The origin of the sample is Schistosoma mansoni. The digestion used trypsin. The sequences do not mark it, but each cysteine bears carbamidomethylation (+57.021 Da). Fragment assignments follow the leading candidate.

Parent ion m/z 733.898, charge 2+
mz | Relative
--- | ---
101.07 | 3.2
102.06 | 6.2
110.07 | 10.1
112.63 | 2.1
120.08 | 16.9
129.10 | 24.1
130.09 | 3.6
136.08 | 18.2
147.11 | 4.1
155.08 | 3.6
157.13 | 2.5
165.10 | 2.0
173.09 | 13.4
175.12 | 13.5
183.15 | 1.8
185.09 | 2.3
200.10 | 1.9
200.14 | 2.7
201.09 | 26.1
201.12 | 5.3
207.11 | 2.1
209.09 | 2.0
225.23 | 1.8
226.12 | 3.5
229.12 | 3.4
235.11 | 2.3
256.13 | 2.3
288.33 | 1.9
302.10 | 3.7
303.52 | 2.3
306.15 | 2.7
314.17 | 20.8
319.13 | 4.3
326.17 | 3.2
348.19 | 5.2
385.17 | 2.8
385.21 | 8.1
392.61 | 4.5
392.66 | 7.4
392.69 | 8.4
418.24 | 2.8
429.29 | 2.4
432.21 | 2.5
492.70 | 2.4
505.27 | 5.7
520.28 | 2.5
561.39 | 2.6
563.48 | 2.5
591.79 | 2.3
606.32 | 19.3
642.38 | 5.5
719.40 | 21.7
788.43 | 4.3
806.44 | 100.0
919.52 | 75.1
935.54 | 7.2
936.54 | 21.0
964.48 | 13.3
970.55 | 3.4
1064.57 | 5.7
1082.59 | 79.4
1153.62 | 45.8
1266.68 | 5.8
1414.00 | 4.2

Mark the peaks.
m/z 102.06: immonium E
m/z 136.08: immonium Y
m/z 173.09: a2
m/z 175.12: y1
m/z 201.09: b2
m/z 201.12: int IS
m/z 207.11: int AY-CO
m/z 235.11: int AY
m/z 314.17: b3
m/z 348.19: int LAY
m/z 385.21: b4
m/z 418.24: y4
m/z 505.27: y5
m/z 606.32: y6
m/z 719.40: y7
m/z 788.43: y8-H2O
m/z 806.44: y8
m/z 919.52: y9
m/z 1064.57: y10-H2O
m/z 1082.59: y10
m/z 1153.62: y11

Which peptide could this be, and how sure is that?
AELAYISITSSGVR (0.99)